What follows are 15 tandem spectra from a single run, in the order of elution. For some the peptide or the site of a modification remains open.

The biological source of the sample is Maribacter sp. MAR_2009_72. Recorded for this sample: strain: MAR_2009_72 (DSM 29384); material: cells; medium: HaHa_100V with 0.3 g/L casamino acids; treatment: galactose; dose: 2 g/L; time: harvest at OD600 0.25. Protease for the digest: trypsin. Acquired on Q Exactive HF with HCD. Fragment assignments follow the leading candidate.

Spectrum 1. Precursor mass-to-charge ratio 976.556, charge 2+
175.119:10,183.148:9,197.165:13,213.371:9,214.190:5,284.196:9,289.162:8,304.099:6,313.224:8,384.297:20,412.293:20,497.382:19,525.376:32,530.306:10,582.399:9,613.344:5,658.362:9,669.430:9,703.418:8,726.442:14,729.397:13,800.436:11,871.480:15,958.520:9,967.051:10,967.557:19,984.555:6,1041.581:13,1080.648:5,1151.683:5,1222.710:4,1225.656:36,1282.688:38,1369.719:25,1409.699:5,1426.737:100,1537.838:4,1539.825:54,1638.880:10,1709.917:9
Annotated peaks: 1426.737 (y15); 1539.825 (y16); 1282.688 (y13); 1225.656 (y12); 525.376 (b5); 1369.719 (y14); 412.293 (b4); 384.297 (a4); 497.382 (a5); 967.557 (b11); 871.480 (y8); 726.442 (b8); 729.397 (y6); 1041.581 (y10); 800.436 (y7); 530.306 (y4); 1638.880 (y17); 967.051 (parent-H2O++); 175.119 (y1); 284.196 (IAV internal); 1709.917 (y18); 658.362 (y5); 582.399 (b6); 669.430 (b7); 289.162 (y2); 313.224 (b3); 984.555 (y9); 613.344 (y12++); 214.190 (a2); 1409.699 (y15-NH3); 1080.648 (b12); 1151.683 (b13); 1222.710 (b14)
Peptide call: KIAVIGSGPSGLAAAQQLNR picked at isotope +1
Assignment confidence: 99%
Could also be: none

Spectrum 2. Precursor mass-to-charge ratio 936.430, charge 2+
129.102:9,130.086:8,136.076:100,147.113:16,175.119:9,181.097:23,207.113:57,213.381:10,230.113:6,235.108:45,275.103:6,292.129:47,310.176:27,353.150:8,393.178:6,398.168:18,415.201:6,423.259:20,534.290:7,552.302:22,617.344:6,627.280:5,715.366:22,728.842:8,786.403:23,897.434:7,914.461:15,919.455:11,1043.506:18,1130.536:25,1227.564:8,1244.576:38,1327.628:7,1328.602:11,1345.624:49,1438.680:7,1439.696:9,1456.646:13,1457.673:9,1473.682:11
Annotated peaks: 136.076 (immonium Y); 207.113 (a2); 1345.624 (y11); 292.129 (YQ internal); 235.108 (b2); 1244.576 (y10); 310.176 (y2); 1130.536 (y9); 786.403 (y6); 715.366 (y5); 552.302 (y4); 423.259 (y3); 398.168 (b3); 1043.506 (y8); 147.113 (y1); 914.461 (y7); 1456.646 (y12-NH3); 1328.602 (y11-NH3); 1473.682 (y12); 129.102 (y1-H2O); 130.086 (y1-NH3); 897.434 (y7-NH3); 534.290 (y4-H2O); 393.178 (YQT internal); 230.113 (QT internal); 627.280 (b5)
Peptide call: SFYQTNSEQAYELYK picked at isotope +1
Assignment confidence: 99%
Could also be: none

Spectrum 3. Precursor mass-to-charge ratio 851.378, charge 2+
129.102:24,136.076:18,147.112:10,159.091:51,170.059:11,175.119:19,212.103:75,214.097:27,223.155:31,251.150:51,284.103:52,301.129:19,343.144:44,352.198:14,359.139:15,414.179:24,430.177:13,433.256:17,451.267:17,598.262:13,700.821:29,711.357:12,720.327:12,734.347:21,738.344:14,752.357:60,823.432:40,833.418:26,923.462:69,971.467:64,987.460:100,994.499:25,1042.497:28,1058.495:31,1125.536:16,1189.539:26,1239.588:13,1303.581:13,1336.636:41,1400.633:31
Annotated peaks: 971.467 (y7); 284.103 (b2-NH3); 159.091 (immonium W); 1336.636 (y11-CH4SO); 1400.633 (y11); 700.821 (y11++); 1042.497 (y8); 1189.539 (y9); 301.129 (b2); 175.119 (y1); 136.076 (immonium Y); 1125.536 (y9-CH4SO); 359.139 (PNM[+15.9949] internal); 598.262 (y4); 1303.581 (y10); 1239.588 (y10-CH4SO); 430.177 (PNM[+15.9949]A internal)
Peptide call: WNPNM[+15.9949]APYIYMER picked at isotope +1
Assignment confidence: 98%
Could also be: none

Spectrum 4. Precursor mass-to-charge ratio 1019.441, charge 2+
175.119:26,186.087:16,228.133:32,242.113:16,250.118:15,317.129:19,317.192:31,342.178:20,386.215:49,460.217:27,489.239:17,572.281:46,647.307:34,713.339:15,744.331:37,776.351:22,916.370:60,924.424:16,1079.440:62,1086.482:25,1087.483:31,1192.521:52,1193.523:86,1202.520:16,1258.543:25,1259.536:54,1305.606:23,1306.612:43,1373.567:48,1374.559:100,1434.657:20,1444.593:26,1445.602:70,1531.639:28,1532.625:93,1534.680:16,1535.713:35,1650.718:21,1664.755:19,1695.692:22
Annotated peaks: 1374.559 (y13 isotope); 1445.602 (y14 isotope); 1259.536 (y12 isotope); 1373.567 (y13); 647.307 (y7); 228.133 (b3); 1087.483 (y10 isotope); 317.192 (y3); 1531.639 (y15); 1444.593 (y14); 175.119 (y1); 1258.543 (y12); 1086.482 (y10); 776.351 (y8); 342.178 (b4); 489.239 (y5)
Peptide call: GGLNYSAN[+0.9840]GDYFESAGDAAR picked at isotope +2
Assignment confidence: 90%
Could also be: none

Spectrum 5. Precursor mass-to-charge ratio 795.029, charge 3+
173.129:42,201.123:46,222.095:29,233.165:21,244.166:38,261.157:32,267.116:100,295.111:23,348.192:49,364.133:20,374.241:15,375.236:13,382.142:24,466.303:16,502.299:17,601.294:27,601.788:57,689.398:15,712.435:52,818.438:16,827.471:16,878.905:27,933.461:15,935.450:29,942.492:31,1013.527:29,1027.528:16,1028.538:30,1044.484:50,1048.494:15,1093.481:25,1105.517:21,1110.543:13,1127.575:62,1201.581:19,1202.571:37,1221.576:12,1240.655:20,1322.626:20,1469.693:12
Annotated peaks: 267.116 (a2); 1044.484 (y18++); 244.166 (y2); 935.450 (y16++); 878.905 (y15++); 1093.481 (y9); 382.142 (b3); 295.111 (b2); 1322.626 (y11); 364.133 (b3-H2O); 1221.576 (y10); 1469.693 (y12)
Peptide call: MYSMLSEAFTKDQENFTN[+0.9840]PK picked at isotope +1
Assignment confidence: 20%
Could also be: MYSMLSEAFTKDQEN[+0.9840]FTNPK picked at isotope +1 [20%]; MYSMLSEAFTKDQ[+0.9840]ENFTNPK picked at isotope +1 [5%]

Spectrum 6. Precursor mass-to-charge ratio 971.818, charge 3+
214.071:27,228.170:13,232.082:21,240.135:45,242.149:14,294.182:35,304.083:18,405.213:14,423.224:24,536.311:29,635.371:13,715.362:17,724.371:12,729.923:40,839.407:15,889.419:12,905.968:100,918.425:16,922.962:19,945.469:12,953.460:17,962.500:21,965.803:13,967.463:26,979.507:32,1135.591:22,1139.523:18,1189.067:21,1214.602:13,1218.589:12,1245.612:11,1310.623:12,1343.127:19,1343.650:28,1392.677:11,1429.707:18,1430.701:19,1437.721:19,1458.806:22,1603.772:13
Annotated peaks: 294.182 (y2); 979.507 (y8); 536.311 (y4); 967.463 (b18++); 423.224 (y3); 1135.591 (y10); 1189.067 (b22++); 962.500 (b8); 1343.127 (y24++); 1437.721 (y13); 1139.523 (b21++); 405.213 (y3-H2O); 1214.602 (b10); 965.803 (parent-NH3+++); 228.170 (b2); 635.371 (y5); 1310.623 (b12-H2O); 889.419 (b16++); 1218.589 (y22-NH3++); 945.469 (b8-NH3); 1392.677 (y25++); 1245.612 (b23++)
Peptide call: KVTMQNLFHDGGFSNTGVSQEVIEKF picked at isotope +1
Assignment confidence: 90%
Could also be: none

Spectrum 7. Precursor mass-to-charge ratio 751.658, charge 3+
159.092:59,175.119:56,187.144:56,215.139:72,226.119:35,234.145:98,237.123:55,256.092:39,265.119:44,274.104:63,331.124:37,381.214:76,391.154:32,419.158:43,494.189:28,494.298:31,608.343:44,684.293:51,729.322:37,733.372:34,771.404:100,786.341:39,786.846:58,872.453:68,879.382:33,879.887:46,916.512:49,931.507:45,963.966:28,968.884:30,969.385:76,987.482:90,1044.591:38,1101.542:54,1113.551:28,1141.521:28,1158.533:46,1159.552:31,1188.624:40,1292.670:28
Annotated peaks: 771.404 (y6); 234.145 (y2); 987.482 (y8); 381.214 (y3); 872.453 (y7); 274.104 (b3); 237.123 (TY-CO internal); 608.343 (y5); 265.119 (TY internal); 419.158 (b4-H2O); 256.092 (b3-H2O); 331.124 (NN[+0.9840]T internal); 494.298 (y4); 494.189 (NN[+0.9840]TY internal); 1141.521 (y10-NH3)
Peptide call: GDTYYTGGDYGNN[+0.9840]TYNLFSK picked at isotope +2
Assignment confidence: 90%
Could also be: none

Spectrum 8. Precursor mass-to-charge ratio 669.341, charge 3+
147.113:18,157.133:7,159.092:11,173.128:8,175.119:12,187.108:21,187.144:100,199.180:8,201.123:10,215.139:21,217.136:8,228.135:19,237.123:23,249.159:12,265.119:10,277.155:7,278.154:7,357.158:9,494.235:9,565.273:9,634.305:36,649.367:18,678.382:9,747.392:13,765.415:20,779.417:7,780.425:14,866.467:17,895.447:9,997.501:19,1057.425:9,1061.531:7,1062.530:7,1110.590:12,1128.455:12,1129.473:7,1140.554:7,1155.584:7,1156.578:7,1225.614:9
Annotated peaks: 187.144 (a2); 634.305 (y6); 215.139 (b2); 187.108 (SV internal); 147.113 (y1); 780.425 (b8 isotope); 747.392 (y7); 895.447 (y17++); 357.158 (PGMA internal); 1225.614 (y11); 278.154 (y2); 779.417 (b8); 1062.530 (y10); 1140.554 (b11-H2O)
Peptide call: TIADVAHAYQ[+0.9840]SVLPGMAMK picked at isotope +2
Assignment confidence: 85%
Could also be: none

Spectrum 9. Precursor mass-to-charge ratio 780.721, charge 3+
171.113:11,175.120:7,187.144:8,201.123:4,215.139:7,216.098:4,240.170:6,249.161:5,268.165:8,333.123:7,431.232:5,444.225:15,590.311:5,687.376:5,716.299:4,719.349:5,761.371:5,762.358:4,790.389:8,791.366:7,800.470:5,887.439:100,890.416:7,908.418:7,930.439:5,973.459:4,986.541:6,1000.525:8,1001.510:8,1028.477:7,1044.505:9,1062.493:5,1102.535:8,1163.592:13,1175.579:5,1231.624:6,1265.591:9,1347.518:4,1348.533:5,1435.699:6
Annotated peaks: 887.439 (y8); 444.225 (y8++); 1163.592 (y10); 171.113 (GI internal); 790.389 (y7); 268.165 (PGI internal); 1000.525 (y9); 175.120 (y1); 890.416 (b8-H2O); 908.418 (b8); 333.123 (b3); 1175.579 (b11); 590.311 (y5); 1062.493 (b10); 431.232 (PGIY internal); 761.371 (b7-H2O); 719.349 (y6); 201.123 (TV internal); 762.358 (b7-NH3)
Peptide call: ANM[+15.9949]VFTVEPGIYIPAENMGIR picked at isotope +2
Assignment confidence: 99%
Could also be: none

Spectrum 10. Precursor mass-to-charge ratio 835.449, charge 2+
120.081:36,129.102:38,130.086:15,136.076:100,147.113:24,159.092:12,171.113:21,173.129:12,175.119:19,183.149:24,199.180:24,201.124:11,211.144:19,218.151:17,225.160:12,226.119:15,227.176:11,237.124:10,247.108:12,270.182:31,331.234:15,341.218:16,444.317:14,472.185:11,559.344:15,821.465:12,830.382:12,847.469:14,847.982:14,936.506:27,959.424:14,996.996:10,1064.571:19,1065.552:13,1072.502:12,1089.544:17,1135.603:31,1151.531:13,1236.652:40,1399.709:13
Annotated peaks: 136.076 (immonium Y); 1236.652 (y11); 129.102 (y1-H2O); 1135.603 (y10); 270.182 (b3); 936.506 (y8); 199.180 (IL-CO internal); 147.113 (y1); 171.113 (b2); 1064.571 (y9); 218.151 (y2); 130.086 (y1-NH3); 331.234 (y3); 559.344 (y5); 444.317 (y4); 1399.709 (y12); 227.176 (IL internal); 201.124 (y2-NH3)
Peptide call: LGVYTAQDYVDILAK picked at isotope +1
Assignment confidence: 99%
Could also be: none

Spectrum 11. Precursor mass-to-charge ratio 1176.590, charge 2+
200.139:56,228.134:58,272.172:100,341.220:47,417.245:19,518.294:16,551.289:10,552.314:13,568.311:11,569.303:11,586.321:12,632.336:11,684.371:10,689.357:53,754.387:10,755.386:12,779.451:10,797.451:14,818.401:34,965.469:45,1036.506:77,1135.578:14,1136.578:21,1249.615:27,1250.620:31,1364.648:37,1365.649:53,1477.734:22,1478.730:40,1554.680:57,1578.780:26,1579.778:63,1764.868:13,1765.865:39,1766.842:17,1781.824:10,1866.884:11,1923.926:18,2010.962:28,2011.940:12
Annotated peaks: 1036.506 (y10); 1579.778 (y15 isotope); 228.134 (b2); 200.139 (a2); 1365.649 (y13 isotope); 689.357 (y7); 341.220 (b3); 965.469 (y9); 1478.730 (y14 isotope); 1765.865 (y16 isotope); 1364.648 (y13); 818.401 (y8); 1250.620 (y12 isotope); 1249.615 (y12); 1578.780 (y15); 1477.734 (y14); 1136.578 (y11 isotope); 417.245 (y4); 518.294 (y5); 1135.578 (y11); 1764.868 (y16); 586.321 (b6); 755.386 (b7-H2O isotope); 568.311 (b6-H2O); 632.336 (y6); 754.387 (b7-H2O)
Peptide call: NLLSGTWTLDNVAFEGNTGNVK picked at isotope +2
Assignment confidence: 95%
Could also be: none

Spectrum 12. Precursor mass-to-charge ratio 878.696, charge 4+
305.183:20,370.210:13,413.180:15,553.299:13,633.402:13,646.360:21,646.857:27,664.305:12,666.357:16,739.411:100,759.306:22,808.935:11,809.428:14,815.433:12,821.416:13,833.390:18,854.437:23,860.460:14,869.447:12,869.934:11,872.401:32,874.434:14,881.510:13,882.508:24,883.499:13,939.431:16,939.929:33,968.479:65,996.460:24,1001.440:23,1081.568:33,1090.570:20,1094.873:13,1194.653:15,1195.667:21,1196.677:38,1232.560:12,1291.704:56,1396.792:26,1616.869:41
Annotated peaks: 739.411 (y7); 968.479 (y9); 1291.704 (y12); 1616.869 (y15); 1081.568 (y10); 646.857 (y12++ isotope); 854.437 (y8); 646.360 (y12++); 305.183 (y3); 413.180 (PEW internal); 1194.653 (y11); 370.210 (y7++); 553.299 (PLIND internal); 808.935 (y15++)
Peptide call: NIPEWQM[+15.9949]AIEFQNKFPDLPLINDPSHITGK picked at isotope +3
Assignment confidence: 65%
Could also be: NIPEWQM[+15.9949]AIEFQN[+0.9840]KFPDLPLINDPSHITGK picked at isotope +2 [10%]; N[+0.9840]IPEWQM[+15.9949]AIEFQNKFPDLPLINDPSHITGK picked at isotope +2 [5%]

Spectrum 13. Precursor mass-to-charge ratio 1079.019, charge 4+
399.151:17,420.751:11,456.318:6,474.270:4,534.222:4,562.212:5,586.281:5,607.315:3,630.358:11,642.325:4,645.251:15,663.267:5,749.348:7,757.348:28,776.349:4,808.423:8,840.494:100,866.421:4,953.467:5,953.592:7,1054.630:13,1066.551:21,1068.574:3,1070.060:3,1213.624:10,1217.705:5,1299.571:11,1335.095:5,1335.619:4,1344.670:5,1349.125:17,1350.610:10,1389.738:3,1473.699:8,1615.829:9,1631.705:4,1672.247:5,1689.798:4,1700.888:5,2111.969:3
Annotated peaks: 840.494 (y8); 757.348 (b7); 1066.551 (b10); 1349.125 (b24++); 399.151 (PEGD internal); 1054.630 (y10); 420.751 (y8++); 630.358 (y6); 1299.571 (b23++); 1213.624 (b11); 1615.829 (y15); 808.423 (y15++); 1473.699 (b13); 953.592 (y9); 1217.705 (y11); 953.467 (b9); 562.212 (PEGDY internal); 1344.670 (b12); 663.267 (PEGDYT internal); 1689.798 (b15); 642.325 (b6); 474.270 (y4); 1389.738 (y13); 607.315 (b11++); 2111.969 (b18)
Peptide call: AAIRDDDPVIFMESEQMYGDKGEVPEGDYTIPLGVADIR picked at isotope +1
Assignment confidence: 90%
Could also be: none

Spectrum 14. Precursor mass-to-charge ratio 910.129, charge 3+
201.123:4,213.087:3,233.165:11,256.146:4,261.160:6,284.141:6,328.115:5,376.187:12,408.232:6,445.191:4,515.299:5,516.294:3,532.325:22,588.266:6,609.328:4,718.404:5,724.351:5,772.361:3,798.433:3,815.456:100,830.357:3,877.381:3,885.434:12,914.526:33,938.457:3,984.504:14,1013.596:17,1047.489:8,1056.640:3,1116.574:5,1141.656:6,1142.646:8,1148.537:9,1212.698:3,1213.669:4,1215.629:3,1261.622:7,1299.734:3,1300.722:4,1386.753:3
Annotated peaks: 815.456 (y6); 914.526 (y7); 532.325 (y4); 1013.596 (y8); 984.504 (b9); 376.187 (b3); 885.434 (b8); 233.165 (a2); 1141.656 (y9); 261.160 (b2); 408.232 (y6++); 588.266 (b5); 284.141 (PW internal); 515.299 (y4-NH3); 328.115 (DPD internal); 718.404 (y5); 256.146 (PW-CO internal); 609.328 (PDPSLV internal); 201.123 (SL internal); 213.087 (DP internal); 1386.753 (y12); 1212.698 (y10); 1299.734 (y11); 798.433 (y6-NH3)
Peptide call: FIDPDPSLVDNQSSAQVVPWPFIR picked at isotope +1
Assignment confidence: 70%
Could also be: FIDPDPSLVDN[+0.9840]QSSAQVVPWPFIR [20%]; FIDPDPSLVDNQ[+0.9840]SSAQVVPWPFIR [5%]

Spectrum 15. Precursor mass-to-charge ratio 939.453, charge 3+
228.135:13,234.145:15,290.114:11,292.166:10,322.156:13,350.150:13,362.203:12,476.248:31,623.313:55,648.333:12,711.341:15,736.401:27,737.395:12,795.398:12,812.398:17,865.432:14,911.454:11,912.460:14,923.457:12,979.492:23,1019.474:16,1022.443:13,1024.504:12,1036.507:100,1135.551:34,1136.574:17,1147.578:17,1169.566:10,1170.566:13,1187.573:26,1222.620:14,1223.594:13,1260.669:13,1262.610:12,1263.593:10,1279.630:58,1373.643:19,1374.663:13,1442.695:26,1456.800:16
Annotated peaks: 1036.507 (y9); 1279.630 (y12); 623.313 (y5); 476.248 (y4); 736.401 (y6); 1187.573 (b9); 1442.695 (y13); 979.492 (y8); 1373.643 (b10); 1019.474 (y9-NH3); 234.145 (y2); 1222.620 (y11); 865.432 (y7); 1170.566 (b19++); 322.156 (YW-CO internal); 228.135 (NI internal); 350.150 (YW internal); 795.398 (b6); 1024.504 (b8); 1262.610 (y21++); 648.333 (b5); 923.457 (b7); 362.203 (y3); 1169.566 (b9-H2O); 292.166 (b2)
Peptide call: YKNIEFQTYWYGSVGNEIFNQSK picked at isotope +1
Assignment confidence: 50%
Could also be: YKNLEFQTYWYGSVGNEIFNQSK picked at isotope +1 [50%]